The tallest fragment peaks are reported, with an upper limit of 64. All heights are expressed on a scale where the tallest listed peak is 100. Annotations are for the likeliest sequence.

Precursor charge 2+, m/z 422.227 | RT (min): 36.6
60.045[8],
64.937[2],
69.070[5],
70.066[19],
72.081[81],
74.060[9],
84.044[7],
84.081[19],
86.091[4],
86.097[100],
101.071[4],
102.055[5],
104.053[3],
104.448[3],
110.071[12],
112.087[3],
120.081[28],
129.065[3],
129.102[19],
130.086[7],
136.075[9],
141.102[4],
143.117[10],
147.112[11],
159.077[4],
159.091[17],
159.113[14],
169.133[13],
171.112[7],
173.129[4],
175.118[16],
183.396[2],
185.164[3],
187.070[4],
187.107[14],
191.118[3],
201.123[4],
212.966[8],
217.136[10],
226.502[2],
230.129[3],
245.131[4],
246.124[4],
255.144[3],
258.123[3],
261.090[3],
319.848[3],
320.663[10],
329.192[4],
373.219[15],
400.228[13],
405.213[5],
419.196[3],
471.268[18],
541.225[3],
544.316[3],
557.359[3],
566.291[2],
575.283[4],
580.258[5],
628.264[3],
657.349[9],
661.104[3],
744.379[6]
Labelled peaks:
  175.118 y(1)
  329.192 y(3)
  400.228 y(4)
  471.268 y(5)
  657.349 y(6)
  744.379 y(7)
  187.107 b(2)
  255.144 y(2)-NH3
  320.663 y(6)-NH3^2
  159.113 a(2)
  60.045 imm S
  70.066 imm P
  72.081 imm V
  112.087 imm R-NH3
  159.091 imm W
Proposed peptide: VSWAAGPR
Certainty: firm
Other contenders: none in contention
Modified residues: none | Formula: C38H58N12O10 | Theoretical neutral mass: 842.4399 Da | Bond coverage: 6 of 7 | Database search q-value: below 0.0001 | Protein: ATP-binding cassette sub-family B member 6 (ABCB6, A5D7P7) | Location: 62-69 | Observed mass: 842.439 Da

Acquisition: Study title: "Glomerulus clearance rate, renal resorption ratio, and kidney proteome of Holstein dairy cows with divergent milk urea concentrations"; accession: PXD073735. Sampled organism(s): Bos taurus. The sample: strain: German Holstein; material: kidney cortex and medulla; medium: total mixed ration, 15% crude protein. The sample was digested using trypsin. Instrument: Q Exactive HF.